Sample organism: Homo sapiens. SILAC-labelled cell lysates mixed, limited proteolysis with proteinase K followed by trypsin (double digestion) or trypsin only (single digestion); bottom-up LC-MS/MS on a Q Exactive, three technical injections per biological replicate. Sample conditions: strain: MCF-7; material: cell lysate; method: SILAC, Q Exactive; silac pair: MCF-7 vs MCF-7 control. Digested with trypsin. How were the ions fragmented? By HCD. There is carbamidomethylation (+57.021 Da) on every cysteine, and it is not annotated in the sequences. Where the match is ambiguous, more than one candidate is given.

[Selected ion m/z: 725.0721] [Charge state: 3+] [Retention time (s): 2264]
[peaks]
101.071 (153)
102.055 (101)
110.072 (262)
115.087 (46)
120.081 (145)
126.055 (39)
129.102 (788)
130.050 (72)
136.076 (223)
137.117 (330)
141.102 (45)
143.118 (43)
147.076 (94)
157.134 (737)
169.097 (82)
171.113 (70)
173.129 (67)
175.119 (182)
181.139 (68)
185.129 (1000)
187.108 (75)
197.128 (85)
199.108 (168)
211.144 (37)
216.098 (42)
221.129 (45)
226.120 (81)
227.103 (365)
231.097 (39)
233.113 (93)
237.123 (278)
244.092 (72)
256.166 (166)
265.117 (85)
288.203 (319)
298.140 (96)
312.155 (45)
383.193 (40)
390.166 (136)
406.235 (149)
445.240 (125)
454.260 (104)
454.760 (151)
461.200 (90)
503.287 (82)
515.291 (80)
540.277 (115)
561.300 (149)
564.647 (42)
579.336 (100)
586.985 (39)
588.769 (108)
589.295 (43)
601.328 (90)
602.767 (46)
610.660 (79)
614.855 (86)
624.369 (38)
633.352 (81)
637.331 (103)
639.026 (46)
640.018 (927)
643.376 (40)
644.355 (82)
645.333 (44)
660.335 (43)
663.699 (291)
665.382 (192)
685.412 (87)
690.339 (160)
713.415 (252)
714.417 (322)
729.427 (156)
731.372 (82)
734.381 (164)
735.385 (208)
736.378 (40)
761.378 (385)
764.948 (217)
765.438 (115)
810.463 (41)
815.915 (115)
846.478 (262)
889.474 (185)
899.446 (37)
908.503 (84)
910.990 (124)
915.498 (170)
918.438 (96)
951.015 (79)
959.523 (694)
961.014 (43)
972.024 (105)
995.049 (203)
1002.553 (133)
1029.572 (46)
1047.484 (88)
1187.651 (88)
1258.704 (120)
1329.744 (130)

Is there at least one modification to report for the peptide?
None to report.

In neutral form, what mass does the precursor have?
2172.194 Da. Working: subtract the proton mass 1.00728 from the m/z, then multiply by 3.

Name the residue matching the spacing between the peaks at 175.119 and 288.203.
The difference is 113.084, which corresponds to leucine or isoleucine (L/I), residue mass 113.084.

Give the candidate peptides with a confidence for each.
ALAPEYAKAAGKLKAEGSEIR
Reliability: firm, 99%
Runners-up: nothing close

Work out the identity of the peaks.
175.12 y(1), 288.20 y(2), 561.30 y(5), 690.34 y(6), 761.38 y(7), 889.47 y(8), 445.24 y(8)²⁺, 1002.55 y(9), 1187.65 y(11), 1258.70 y(12), 1329.74 y(13), 665.38 y(13)²⁺, 729.43 y(14)²⁺, 764.95 y(15)²⁺, 846.48 y(16)²⁺, 910.99 y(17)²⁺, 959.52 y(18)²⁺, 640.02 y(18)³⁺, 995.05 y(19)²⁺, 663.70 y(19)³⁺, 185.13 b(2), 256.17 b(3), 645.33 b(6), 915.50 b(9), 951.02 y(18)-NH3²⁺, 157.13 a(2), 141.10 int(AP-CO), 169.10 int(AP), 199.11 int(PE-CO), 227.10 int(PE), 298.14 int(APE), 390.17 int(PEY), 461.20 int(APEY), 589.30 int(PEYAK), 660.34 int(PEYAKA), 102.06 immonium E, 136.08 immonium Y